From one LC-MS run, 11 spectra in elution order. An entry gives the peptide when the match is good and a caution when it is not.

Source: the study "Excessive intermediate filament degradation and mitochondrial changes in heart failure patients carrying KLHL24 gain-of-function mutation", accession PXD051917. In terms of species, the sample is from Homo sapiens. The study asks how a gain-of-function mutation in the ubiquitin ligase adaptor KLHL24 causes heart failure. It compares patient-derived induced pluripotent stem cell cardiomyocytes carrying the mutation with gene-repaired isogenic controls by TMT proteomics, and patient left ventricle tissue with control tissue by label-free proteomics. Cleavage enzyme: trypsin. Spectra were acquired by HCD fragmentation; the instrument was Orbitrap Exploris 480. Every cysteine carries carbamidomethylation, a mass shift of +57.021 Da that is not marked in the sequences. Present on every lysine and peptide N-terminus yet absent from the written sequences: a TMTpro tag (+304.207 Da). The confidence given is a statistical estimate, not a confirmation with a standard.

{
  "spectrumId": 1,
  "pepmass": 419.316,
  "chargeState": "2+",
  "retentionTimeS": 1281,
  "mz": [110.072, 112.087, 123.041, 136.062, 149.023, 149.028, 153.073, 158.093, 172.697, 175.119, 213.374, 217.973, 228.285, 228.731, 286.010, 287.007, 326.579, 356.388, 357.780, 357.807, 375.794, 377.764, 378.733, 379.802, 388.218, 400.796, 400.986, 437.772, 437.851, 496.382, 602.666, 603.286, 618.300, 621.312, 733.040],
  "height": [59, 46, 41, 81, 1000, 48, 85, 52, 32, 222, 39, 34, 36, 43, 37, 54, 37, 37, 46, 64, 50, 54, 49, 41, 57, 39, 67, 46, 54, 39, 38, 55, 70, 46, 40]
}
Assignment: no peptide assigned

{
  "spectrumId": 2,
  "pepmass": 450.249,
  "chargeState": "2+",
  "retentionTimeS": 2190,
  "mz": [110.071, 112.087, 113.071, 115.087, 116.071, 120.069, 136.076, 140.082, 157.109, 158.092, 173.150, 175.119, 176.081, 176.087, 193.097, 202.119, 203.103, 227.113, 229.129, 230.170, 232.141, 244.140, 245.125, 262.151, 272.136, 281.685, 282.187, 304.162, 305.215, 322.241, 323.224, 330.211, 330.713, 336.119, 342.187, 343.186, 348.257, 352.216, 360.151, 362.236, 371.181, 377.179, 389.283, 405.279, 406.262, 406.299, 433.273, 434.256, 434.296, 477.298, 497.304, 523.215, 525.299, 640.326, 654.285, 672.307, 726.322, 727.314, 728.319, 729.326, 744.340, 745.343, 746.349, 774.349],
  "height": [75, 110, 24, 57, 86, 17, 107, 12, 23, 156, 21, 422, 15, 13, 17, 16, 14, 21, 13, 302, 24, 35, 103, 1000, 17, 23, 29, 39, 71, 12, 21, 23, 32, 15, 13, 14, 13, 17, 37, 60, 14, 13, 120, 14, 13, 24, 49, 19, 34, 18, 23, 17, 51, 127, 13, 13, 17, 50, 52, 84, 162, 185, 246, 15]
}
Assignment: no confident match

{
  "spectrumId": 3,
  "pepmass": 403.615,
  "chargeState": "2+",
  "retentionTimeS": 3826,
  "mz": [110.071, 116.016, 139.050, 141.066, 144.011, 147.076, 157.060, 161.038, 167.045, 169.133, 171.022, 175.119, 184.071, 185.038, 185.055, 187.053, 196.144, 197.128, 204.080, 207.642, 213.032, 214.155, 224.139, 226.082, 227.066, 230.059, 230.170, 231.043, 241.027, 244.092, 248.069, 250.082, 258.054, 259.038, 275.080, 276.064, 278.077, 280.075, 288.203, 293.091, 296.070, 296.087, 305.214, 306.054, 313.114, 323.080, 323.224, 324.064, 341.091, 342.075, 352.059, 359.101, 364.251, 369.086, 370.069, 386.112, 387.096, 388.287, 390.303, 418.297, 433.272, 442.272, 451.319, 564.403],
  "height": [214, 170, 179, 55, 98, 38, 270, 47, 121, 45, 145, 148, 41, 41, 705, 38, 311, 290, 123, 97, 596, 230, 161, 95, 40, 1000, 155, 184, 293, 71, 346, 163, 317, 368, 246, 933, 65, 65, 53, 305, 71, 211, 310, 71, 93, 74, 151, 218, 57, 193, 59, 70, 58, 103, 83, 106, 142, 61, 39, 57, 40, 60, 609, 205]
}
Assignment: no reliable match

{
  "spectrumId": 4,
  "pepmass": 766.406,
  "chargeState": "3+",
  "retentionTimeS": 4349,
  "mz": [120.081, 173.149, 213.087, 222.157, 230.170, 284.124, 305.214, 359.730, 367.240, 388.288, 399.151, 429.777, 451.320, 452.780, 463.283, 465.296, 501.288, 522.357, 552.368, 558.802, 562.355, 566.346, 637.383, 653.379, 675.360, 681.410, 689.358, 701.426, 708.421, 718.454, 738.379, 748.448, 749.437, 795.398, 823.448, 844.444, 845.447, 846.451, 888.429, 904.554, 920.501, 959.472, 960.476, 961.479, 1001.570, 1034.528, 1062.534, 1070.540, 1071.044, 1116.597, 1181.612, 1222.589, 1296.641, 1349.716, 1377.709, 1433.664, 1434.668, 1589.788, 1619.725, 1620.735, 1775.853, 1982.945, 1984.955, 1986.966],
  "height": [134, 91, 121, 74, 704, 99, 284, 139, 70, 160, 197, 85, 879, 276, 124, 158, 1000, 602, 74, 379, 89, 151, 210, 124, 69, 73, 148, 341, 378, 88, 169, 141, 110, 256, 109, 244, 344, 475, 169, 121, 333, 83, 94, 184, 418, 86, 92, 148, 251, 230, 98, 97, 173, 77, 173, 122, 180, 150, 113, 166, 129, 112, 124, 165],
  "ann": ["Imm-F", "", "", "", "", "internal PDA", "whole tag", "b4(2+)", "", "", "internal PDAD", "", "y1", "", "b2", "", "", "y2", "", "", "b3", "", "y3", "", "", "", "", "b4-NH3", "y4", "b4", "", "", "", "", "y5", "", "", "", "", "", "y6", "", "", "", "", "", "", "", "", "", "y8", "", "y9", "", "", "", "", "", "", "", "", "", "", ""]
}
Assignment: GTVRPANDFNPDADAK selected as M+1 [probable, 90%]
Intensity explained: 32%

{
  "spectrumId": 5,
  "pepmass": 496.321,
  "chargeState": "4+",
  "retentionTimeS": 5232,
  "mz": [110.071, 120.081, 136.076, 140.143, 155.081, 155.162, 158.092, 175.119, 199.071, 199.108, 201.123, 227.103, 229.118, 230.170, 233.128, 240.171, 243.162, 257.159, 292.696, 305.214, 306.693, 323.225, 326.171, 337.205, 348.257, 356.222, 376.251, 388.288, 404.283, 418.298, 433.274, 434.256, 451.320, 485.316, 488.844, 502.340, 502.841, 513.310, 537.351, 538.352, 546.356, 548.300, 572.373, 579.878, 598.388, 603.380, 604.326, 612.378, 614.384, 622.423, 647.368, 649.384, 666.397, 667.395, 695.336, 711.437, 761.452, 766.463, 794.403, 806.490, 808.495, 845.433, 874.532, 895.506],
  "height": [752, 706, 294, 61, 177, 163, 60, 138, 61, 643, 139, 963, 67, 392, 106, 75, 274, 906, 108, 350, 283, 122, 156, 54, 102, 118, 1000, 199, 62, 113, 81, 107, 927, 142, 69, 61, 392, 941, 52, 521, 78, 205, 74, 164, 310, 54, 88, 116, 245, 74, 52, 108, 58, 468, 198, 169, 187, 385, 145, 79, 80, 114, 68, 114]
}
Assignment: no confident match

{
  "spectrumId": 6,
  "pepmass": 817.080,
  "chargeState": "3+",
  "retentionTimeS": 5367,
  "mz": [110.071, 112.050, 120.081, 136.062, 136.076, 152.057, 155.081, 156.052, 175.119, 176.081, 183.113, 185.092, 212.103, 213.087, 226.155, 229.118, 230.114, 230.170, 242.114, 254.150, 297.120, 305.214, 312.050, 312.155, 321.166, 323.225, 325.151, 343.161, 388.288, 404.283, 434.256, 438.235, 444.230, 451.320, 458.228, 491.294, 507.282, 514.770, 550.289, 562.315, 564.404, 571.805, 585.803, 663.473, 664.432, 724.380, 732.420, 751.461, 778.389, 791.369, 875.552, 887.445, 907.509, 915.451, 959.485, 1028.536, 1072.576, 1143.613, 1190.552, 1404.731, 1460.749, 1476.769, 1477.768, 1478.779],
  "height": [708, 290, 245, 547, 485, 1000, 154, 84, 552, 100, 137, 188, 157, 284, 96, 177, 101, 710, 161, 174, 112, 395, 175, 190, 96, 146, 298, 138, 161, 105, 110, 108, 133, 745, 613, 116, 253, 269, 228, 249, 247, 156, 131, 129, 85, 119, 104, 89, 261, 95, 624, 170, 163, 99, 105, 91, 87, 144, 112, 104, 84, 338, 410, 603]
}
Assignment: not identified

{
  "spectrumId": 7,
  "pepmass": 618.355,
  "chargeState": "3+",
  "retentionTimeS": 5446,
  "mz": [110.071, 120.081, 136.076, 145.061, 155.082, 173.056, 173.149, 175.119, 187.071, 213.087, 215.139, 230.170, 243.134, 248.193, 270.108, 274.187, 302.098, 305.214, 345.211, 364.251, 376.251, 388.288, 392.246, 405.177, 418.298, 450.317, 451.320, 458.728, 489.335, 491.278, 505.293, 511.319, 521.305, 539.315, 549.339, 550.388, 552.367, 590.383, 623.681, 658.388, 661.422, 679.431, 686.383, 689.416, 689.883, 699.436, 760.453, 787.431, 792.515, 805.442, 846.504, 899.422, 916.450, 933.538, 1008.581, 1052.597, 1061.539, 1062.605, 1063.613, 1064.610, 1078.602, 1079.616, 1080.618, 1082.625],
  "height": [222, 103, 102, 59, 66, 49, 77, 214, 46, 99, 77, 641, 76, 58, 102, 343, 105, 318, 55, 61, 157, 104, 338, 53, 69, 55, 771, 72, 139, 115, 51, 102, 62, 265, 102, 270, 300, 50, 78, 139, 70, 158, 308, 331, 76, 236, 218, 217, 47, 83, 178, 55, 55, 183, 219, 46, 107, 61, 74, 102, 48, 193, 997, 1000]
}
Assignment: not identified

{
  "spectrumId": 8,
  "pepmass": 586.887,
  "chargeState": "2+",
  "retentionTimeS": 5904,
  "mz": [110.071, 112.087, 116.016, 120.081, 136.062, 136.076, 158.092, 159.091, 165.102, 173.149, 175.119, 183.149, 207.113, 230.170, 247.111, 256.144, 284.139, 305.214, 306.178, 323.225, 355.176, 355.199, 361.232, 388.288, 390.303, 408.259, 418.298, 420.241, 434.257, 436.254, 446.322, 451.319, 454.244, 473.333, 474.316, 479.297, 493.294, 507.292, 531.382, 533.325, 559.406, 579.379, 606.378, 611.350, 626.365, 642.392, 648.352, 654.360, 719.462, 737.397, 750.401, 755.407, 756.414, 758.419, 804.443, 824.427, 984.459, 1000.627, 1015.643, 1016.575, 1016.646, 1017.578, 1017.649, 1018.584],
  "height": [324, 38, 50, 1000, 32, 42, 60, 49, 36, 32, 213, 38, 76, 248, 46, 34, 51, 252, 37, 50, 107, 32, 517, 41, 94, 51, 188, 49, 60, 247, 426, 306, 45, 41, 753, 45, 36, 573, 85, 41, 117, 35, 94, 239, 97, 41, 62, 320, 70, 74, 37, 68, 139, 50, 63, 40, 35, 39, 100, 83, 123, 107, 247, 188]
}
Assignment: no reliable match

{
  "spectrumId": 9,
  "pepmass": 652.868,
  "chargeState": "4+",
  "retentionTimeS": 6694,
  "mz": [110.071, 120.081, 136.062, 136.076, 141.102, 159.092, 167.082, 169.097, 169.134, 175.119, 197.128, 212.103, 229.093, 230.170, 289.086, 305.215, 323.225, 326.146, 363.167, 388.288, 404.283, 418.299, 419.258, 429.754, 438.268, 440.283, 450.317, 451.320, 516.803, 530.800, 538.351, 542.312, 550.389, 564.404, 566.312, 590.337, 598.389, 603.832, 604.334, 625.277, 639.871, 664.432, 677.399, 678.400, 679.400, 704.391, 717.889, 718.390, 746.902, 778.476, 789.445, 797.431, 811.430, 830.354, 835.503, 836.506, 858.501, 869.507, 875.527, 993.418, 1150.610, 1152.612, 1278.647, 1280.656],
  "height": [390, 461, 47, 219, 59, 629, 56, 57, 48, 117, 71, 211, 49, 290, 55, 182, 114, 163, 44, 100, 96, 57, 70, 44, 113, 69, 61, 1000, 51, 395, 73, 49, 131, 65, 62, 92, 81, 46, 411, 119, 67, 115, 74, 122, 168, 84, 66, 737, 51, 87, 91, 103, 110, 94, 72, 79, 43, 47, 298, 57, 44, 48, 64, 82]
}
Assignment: no peptide assigned

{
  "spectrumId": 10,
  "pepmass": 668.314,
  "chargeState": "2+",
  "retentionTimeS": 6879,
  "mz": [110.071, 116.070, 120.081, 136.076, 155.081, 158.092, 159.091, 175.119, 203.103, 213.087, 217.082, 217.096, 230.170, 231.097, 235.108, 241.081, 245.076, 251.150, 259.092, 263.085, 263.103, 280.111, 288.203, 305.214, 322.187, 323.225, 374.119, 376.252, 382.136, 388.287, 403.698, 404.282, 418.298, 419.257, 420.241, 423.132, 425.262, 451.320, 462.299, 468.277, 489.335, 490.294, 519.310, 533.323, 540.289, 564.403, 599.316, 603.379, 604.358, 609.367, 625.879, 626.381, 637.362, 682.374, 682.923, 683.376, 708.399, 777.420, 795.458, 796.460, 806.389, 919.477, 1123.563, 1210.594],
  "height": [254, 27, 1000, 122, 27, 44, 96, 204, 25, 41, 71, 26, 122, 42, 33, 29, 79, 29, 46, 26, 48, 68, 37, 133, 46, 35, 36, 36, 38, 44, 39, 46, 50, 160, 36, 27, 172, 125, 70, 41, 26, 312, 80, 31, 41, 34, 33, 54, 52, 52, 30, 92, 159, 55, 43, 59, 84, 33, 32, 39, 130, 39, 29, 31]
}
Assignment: unknown
Seems to contain ions of: NAFACFDEEASGFIHEDHLR (4+, m/z 668.06): 175.119 [y1]; 288.203 [y2]; 425.262 [y3]; 490.294 [b2]; 540.289 [y4]; 637.362 [b3]; 708.399 [b4]; 806.389 [y6]; 919.477 [y7]; 1123.563 [y9]; 1210.594 [y10]

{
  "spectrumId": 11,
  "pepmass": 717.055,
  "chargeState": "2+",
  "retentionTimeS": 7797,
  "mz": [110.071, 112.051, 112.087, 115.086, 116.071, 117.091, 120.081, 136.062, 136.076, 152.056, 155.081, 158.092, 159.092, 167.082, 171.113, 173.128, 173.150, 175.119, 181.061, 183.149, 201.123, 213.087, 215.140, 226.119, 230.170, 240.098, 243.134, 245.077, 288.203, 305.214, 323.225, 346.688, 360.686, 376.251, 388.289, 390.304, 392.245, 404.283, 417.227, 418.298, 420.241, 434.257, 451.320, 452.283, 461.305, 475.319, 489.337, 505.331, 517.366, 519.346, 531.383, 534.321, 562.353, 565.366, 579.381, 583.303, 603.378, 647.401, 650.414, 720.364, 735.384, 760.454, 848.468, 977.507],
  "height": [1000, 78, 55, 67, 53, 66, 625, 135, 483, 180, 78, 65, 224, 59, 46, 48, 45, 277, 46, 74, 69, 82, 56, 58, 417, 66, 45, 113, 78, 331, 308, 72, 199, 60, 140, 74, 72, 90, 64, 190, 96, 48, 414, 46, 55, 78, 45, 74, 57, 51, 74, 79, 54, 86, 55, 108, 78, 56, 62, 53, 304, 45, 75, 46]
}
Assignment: unidentified